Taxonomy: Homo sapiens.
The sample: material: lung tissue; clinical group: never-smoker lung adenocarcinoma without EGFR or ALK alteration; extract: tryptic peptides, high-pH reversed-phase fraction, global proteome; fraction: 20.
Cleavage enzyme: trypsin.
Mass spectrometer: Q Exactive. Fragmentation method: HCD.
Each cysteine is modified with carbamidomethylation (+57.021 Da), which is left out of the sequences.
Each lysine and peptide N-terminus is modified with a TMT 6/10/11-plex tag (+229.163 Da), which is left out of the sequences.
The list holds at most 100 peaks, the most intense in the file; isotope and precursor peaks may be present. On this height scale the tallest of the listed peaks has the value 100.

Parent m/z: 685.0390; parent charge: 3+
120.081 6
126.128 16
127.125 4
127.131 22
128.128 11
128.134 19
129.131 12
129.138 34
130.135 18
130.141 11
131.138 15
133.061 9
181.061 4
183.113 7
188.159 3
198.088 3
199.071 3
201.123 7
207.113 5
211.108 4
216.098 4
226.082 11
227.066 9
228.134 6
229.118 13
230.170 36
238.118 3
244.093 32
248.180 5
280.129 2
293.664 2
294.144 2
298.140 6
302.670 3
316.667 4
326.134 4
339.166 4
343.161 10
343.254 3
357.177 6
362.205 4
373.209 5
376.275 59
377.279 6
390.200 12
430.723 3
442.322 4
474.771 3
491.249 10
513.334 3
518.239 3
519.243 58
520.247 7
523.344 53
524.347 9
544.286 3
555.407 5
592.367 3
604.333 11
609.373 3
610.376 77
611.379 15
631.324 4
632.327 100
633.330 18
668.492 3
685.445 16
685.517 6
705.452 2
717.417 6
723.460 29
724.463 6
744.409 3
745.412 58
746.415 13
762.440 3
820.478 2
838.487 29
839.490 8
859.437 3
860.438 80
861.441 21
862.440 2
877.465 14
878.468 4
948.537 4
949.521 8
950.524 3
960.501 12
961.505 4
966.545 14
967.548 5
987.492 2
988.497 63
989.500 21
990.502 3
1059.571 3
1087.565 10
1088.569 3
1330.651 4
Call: CELLDQVQDLSFK
Estimated confidence: 99%
Modified residues: only the fixed ones
Theoretical neutral mass: 2052.0967 Da
Precursor error: -0.8 ppm
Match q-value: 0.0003
Protein's organism: Homo sapiens
Stretches of unproven order: none
Fragment matches:
b3+	632.327
b5+	860.438
y3+	610.376
b6+	988.497
y1+	376.275
b2+	519.243
b4+	745.412
y2+	523.344
tag ion	230.170
reporter	129.138
int. DQ	244.093
y5+	838.487
y4+	723.460
reporter	127.131
b5+ isotope	861.441
b6+ isotope	989.500
reporter	128.134
b3+ isotope	633.330
reporter	130.135
reporter	126.128
reporter	131.138
y3+ isotope	611.379
y6+	966.545
b4+ isotope	746.415
int. LD	229.118
reporter	129.131
b1+	390.200
a6+	960.501
reporter	128.128
reporter	130.141
a3+	604.333
b7+	1087.565
int. DQV	343.161
a2+	491.249
y2+ isotope	524.347
y6-NH3+	949.521
y5+ isotope	839.490
int. LS-H2O	183.113
b2+ isotope	520.247
int. LS	201.123
int. LDQ	357.177
y4+ isotope	724.463
int. QV	228.134
F immonium	120.081
a4+	717.417
y1+ isotope	377.279
y6+ isotope	967.548
a1+	362.205
a6+ isotope	961.505
int. DQ-CO	216.098
reporter	127.125
y6-H2O+	948.537
b9+	1330.651
b7+ isotope	1088.569
y6-NH3+ isotope	950.524
a7+	1059.571
b6+ 2nd isotope	990.502
y3-H2O+	592.367
y6-H2O++	474.771
y5-H2O+	820.478
y4-H2O+	705.452
b5+ 2nd isotope	862.440